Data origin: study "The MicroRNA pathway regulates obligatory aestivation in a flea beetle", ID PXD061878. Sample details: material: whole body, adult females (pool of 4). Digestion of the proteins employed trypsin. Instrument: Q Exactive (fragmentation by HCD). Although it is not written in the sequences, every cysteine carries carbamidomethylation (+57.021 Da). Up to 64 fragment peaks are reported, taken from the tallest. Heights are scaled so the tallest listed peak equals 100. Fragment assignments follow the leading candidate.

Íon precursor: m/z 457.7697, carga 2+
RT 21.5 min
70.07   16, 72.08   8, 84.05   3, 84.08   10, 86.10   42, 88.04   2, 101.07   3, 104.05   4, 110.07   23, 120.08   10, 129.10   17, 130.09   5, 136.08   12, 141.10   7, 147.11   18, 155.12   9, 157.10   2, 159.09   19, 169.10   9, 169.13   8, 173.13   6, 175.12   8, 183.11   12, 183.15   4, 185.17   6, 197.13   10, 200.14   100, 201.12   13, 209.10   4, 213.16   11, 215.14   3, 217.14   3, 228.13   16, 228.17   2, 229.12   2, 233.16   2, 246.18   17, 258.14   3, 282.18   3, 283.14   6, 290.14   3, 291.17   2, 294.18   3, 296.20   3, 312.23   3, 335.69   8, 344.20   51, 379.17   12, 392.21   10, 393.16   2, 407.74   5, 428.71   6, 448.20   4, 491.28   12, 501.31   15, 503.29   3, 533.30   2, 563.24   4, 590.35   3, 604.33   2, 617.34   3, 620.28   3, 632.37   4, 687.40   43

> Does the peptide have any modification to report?
Nope.

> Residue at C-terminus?
K, that is, lysine.

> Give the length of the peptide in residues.
Its length is 9 residues.

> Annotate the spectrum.
Imm-P	70.07
Imm-V	72.08
Imm-K-NH3	84.08
Imm-L/I	86.10
y1-H2O	129.10
y1-NH3	130.09
y1	147.11
internal PV-CO	169.13
internal VT-CO	173.13
internal VT-H2O	183.11
internal PV	197.13
a2	200.14
internal VT	201.12
b2	228.13
internal VTG	258.14
y3	291.17
internal PVV	296.20
y7++	344.20
y4	392.21
y5	491.28
y6	590.35
y7	687.40

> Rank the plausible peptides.
NIPVVTGSK
Probability correct: 0.99
Other contenders: none found

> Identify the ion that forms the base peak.
m/z: 200.14 | Ion: a2 | Description: the first 2 residues (NI), charge 1+, minus CO

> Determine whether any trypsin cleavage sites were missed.
None were missed.

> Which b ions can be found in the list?
b2.

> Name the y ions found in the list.
y1, y3, y4, y5, y6 and y7.